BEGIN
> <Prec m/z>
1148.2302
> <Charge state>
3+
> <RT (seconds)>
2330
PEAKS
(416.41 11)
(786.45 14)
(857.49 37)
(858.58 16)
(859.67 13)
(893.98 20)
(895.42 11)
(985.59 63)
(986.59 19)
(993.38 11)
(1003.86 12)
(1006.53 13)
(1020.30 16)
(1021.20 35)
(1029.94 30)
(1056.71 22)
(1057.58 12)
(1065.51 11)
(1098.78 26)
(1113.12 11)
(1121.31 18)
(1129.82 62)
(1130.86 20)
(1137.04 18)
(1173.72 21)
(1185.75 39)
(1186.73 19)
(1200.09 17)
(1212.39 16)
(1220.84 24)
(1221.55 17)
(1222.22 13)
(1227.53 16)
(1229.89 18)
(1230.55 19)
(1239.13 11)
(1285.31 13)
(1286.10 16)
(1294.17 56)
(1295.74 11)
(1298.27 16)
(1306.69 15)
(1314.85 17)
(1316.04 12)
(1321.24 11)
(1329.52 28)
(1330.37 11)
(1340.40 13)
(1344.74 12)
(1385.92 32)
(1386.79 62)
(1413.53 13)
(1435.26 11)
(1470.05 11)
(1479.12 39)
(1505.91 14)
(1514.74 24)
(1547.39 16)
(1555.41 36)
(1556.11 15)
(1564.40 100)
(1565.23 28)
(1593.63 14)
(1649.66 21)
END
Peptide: KC(+57.02)EVTFSYNSQNAQEGTIAESIQADLAAVGIK - confident, 99%
Precursor error: -1.0 ppm
Bonds covered: 13 of 31
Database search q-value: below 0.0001
Order taken from the database: K1-T5, F6-Q11, A13-I18, L26-A27, V29-K32
Annotation:
mz,ion
416.41,y4
786.45,y8
857.49,y9 +A
985.59,y10 +Q
1098.78,y11 +I
1185.75,y12 +S
1314.85,y13 +E
1385.92,y14 +A
993.38,y20(2+)
1413.53,y27(2+)
1344.74,b11
1029.94,b18(2+)
1129.82,b20(2+) +AE
1229.89,b22(2+) +SI
1329.52,b24(2+) +QA
1386.79,b25(2+) +D
1479.12,b27(2+) +LA
1220.84,b22-H2O(2+)
893.98,b15(2+) or y18(2+)
858.58,y9+i
986.59,y10+i
1186.73,y12+i
1316.04,y13+i

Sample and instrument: Organism of origin: Eubacterium limosum. Sample conditions: strain: ATCC 8486; material: cells; medium: defined medium with 50 mM proline betaine; treatment: growth substrate proline betaine. The enzyme used for digestion was trypsin. The instrument used was Orbitrap Fusion. Fragment tolerance: 0.5 m/z.